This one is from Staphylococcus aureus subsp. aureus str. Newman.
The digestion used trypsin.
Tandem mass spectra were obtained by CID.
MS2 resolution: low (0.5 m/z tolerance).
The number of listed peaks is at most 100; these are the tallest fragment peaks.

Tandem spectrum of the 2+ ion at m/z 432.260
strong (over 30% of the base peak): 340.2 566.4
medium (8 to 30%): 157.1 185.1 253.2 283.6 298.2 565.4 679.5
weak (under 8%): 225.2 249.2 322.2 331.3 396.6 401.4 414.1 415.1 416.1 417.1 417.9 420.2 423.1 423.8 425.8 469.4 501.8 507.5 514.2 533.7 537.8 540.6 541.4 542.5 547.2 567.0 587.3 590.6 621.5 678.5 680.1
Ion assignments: y4 566.4; y5^2+ or b6^2+ 340.2; y5 or b6 679.5; y1 or b2 185.1; b3 298.2; y4^2+ 283.6; a2 157.1; y3 469.4
Peptide call: AILPFHR[+10.0083] (high, 99%)
Formula: C35[13C]6H64N8[15N]4O8
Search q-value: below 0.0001